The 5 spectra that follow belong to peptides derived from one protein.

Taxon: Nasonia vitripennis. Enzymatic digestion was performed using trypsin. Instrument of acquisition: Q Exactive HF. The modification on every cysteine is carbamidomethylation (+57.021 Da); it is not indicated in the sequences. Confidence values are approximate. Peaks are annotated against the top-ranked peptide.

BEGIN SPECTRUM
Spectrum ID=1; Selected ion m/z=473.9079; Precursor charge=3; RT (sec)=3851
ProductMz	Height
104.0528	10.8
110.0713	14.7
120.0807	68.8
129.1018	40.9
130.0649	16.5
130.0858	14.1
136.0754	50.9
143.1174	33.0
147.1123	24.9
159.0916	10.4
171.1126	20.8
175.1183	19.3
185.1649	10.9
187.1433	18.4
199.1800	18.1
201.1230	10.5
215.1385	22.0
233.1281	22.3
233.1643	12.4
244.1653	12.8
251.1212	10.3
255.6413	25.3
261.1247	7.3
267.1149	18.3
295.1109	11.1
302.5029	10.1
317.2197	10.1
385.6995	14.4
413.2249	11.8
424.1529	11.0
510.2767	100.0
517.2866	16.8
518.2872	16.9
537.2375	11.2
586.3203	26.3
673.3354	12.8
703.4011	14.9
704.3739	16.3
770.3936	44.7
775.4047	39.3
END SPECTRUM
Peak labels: y1 +R 175.1183, y3 +HT 413.2249, y4 +P 510.2767, y4++ 255.6413, y5 +Y 673.3354, y6 +P 770.3936, y6++ 385.6995, b2 +M[Oxidation]F 295.1109, b3 +E 424.1529, b4 +L 537.2375, b5-CH4SO 586.3203, a2 267.1149, internal-PY-CO 233.1281, internal-PY 261.1247, M immonium 104.0528, H immonium 110.0713, F immonium 120.0807, Y immonium 136.0754
Leading candidate: M[Oxidation]FELLPYPHTR
Estimated confidence: firm, 99%

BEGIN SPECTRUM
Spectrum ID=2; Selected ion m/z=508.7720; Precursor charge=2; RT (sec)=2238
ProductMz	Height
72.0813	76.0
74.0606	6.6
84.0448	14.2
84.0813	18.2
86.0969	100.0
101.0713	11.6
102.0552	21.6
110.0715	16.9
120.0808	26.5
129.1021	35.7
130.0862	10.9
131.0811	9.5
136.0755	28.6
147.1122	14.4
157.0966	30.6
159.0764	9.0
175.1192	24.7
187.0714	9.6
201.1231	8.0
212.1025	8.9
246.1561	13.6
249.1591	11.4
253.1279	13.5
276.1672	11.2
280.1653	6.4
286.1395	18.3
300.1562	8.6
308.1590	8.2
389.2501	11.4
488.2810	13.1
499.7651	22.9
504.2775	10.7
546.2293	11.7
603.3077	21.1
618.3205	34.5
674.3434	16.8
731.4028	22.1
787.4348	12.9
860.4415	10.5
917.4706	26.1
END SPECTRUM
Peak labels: y1 +R 175.1192, y2 +T 276.1672, y3 +I 389.2501, y4 +D 504.2775, y5 +N 618.3205, y6 +L 731.4028, y7 +E 860.4415, y8 +G 917.4706, b2 +VG 157.0966, b3 +E 286.1395, a2 129.1021, p-H2O++ 499.7651, internal-GE-CO 159.0764, internal-GE 187.0714, internal-GEL 300.1562, V immonium 72.0813, T immonium 74.0606, E-H2O immonium 84.0448, L/I immonium 86.0969, E immonium 102.0552
Leading candidate: VGELNDITR
Estimated confidence: firm, 99%

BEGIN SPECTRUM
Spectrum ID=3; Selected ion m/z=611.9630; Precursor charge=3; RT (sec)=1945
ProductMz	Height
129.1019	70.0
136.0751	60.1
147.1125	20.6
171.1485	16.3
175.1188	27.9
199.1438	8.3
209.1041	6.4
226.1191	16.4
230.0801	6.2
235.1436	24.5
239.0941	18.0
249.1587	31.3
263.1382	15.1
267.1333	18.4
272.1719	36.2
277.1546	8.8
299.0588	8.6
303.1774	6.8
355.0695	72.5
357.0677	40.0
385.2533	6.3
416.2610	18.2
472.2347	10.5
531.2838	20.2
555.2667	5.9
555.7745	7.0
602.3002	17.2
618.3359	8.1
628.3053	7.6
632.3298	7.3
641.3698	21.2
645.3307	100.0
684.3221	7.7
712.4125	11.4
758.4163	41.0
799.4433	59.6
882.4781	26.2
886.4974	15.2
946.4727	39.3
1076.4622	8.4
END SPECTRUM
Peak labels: y1 +R 175.1188, y2 +Q 303.1774, y3 +L 416.2610, y4 +D 531.2838, y5 +N 645.3307, y6 +I 758.4163, b4 472.2347, b9 1076.4622, y5-NH3 628.3053, b2-H2O 226.1191
Leading candidate: DKIDSM[Oxidation]QNQINDLQR
Estimated confidence: firm, 99%
Another precursor seems to contribute: IYM[Oxidation]SAQQIPR, charge 2, m/z 611.82; its peaks: y2 272.1719, b2 277.1546, y3 385.2533, y5 641.3698, y6 712.4125, y7 799.4433, y8 946.4727

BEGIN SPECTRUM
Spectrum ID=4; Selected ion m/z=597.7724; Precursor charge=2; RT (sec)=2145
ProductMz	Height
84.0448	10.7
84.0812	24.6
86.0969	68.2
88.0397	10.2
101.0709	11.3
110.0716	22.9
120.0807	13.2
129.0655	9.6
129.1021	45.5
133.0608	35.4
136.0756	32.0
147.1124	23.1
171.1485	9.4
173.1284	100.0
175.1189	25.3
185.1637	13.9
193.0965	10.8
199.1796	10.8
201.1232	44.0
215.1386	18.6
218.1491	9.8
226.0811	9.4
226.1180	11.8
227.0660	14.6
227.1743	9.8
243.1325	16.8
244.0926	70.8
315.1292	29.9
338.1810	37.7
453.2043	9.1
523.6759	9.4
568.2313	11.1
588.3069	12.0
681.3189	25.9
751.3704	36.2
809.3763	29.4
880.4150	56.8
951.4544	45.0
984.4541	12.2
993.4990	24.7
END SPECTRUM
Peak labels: y1 +R 175.1189, y2 +Y 338.1810, y3 +D 453.2043, y4 +D 568.2313, y5 +L 681.3189, y6 +Q 809.3763, y7 +A 880.4150, y8 +A 951.4544, b2 +DQ 244.0926, b3 +A 315.1292, b2-H2O 226.0811, b2-NH3 227.0660, a1 88.0397, Q-NH3 immonium 84.0448, L/I immonium 86.0969, Q immonium 101.0709, Y immonium 136.0756
Leading candidate: DQAAQLDDYR
Estimated confidence: firm, 99%

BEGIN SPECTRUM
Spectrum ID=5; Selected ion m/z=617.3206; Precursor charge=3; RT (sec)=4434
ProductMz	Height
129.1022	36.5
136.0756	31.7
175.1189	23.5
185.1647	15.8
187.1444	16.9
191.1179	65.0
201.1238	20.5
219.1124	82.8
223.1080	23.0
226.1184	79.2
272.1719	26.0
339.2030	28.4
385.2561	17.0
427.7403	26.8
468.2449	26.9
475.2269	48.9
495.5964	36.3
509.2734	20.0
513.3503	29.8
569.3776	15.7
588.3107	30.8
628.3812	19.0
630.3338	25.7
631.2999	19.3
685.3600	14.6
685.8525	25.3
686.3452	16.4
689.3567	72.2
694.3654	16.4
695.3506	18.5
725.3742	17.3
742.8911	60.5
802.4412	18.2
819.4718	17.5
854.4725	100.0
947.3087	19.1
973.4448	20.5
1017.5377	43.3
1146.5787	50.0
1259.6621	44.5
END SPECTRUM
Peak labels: y1 +R 175.1189, y2 +P 272.1719, y3 +L 385.2561, y4 +K 513.3503, y5 +D 628.3812, y7 +PE 854.4725, y7++ 427.7403, y8 +Y 1017.5377, y8++ 509.2734, y9 +E 1146.5787, y10 +I 1259.6621, y10++ 630.3338, y11++ +Q 694.3654, y12++ +P 742.8911, y12+++ 495.5964, b2 +FA 219.1124, y11-H2O++ 685.3600, y11-NH3++ 685.8525, a2 191.1179, internal-PQ 226.1184, internal-PQI 339.2030, internal-PQIE 468.2449, Y immonium 136.0756
Leading candidate: FAFPQIEYPEDKLPR
Estimated confidence: firm, 99%

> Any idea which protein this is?
Uncharacterized protein (A0A7M7TAN9).

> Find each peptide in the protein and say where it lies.
VGELNDITR (175-183), MFELLPYPHTR (202-212), FAFPQIEYPEDKLPR (235-249), DQAAQLDDYR (701-710), DKIDSMQNQINDLQR (799-813).

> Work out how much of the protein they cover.
Together they cover 60 out of 1002 residues (6%).